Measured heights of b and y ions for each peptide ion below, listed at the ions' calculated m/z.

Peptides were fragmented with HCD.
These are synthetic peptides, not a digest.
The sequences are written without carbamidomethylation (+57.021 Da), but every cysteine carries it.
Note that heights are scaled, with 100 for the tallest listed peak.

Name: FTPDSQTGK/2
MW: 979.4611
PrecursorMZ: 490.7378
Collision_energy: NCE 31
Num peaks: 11
147.113 3 y1
204.134 3 y2
249.123 22 b2
305.182 7 y3
366.680 100 y7^2
417.204 4 y8^2
433.241 2 y4
520.273 24 y5
635.299 28 y6
732.352 91 y7
833.400 3 y8

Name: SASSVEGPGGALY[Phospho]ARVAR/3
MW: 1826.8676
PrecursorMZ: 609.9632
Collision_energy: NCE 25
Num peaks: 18
159.076 14 b2
246.108 6 b3
333.140 4 b4
432.209 6 b5
464.742 1 y7^2
500.260 1 y8^2
528.771 3 y9^2
557.282 16 y10^2
561.251 5 b6
605.808 45 y11^2
618.273 2 b7
634.319 100 y12^2
698.840 94 y13^2
748.375 35 y14^2
791.891 29 y15^2
815.392 2 y6
835.406 45 y16^2
928.476 1 y7

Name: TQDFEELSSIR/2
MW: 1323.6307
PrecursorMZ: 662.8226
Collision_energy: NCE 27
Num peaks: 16
175.119 5 y1
230.114 53 b2
288.203 2 y2
345.140 27 b3
375.235 8 y3
462.267 22 y4
492.209 5 b4
575.351 17 y5
612.299 5 y10^2
621.251 3 b5
704.394 24 y6
750.294 2 b6
833.436 31 y7
863.378 2 b7
980.505 30 y8
1095.532 100 y9

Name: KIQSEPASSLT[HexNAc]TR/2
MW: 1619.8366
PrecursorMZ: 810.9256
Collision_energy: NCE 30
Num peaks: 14
175.119 2 y1
242.186 7 b2
370.245 7 b3
457.277 5 b4
580.294 2 y3
586.320 34 b5
780.410 4 y5
867.442 4 y6
938.479 2 y7
1035.532 100 y8
1164.574 10 y9
1251.606 27 y10
1379.665 17 y11
1492.749 6 y12

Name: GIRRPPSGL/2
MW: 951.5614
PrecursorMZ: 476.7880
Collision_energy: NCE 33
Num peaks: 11
132.102 31 y1
171.113 19 b2
189.123 56 y2
327.214 19 b3
373.208 25 y4
382.730 19 b7^2
391.735 12 y7^2
411.241 19 b8^2
470.261 100 y5
483.315 31 b4
626.362 44 y6

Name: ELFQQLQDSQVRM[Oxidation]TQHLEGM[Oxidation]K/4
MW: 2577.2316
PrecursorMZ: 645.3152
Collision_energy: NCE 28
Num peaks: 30
147.113 12 y1
243.134 66 b2
351.170 16 y3
365.681 6 y6^2
390.202 6 b3
480.234 10 y8^2
497.247 4 y12^3
518.261 8 b4
526.257 28 y13^3
564.599 28 y14^3
593.296 24 y5
607.286 66 y15^3
631.803 12 y10^2
644.980 100 y16^3
681.337 8 y11^2
687.667 52 y17^3
700.349 8 b17^3
730.355 30 y6
745.366 10 y12^2
762.371 10 b19^3
779.376 38 y19^3
788.882 26 y13^2
810.396 6 b13^2
811.383 6 b20^3
846.396 62 y14^2
860.920 8 b14^2
910.425 46 y15^2
959.461 10 y8
966.967 34 y16^2
1030.996 24 y17^2

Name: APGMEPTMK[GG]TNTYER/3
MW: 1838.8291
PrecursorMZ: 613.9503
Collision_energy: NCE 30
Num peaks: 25
169.097 15 b2
175.119 20 y1
226.119 13 b3
304.162 12 y2
357.159 4 b4
467.225 29 y3
486.202 26 b5
513.254 22 y7^2
568.273 38 y4
578.774 19 y8^2
629.298 7 y9^2
677.825 82 y10^2
682.315 61 y5
684.302 12 b7
742.346 6 y11^2
783.363 100 y6
807.866 6 y12^2
815.343 14 b8
833.366 7 b14^2
836.377 15 y13^2
884.903 13 y14^2
1025.501 24 y7
1156.542 9 y8
1257.589 4 y9
1354.642 11 y10

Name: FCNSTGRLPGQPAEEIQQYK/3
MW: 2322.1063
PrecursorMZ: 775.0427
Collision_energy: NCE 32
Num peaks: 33
147.113 11 y1
308.106 54 b2
310.176 18 y2
412.179 5 b7^2
422.149 8 b3
438.235 11 y3
468.721 5 b8^2
509.181 5 b4
517.248 2 b9^2
545.759 5 b10^2
553.280 48 y9^2
566.293 17 y4
609.788 11 b11^2
658.314 3 b12^2
679.377 15 y5
694.346 5 y12^2
758.354 2 b14^2
808.420 17 y6
823.352 11 b7
857.450 18 y15^2
907.973 24 y16^2
936.436 17 b8
937.463 38 y7
943.447 7 b17^2
951.489 32 y17^2
1008.500 100 y8
1088.526 13 y19^2
1089.008 9 b19^2
1090.510 10 b10
1105.552 77 y9
1218.568 37 b11
1290.632 5 y11
1387.685 10 y12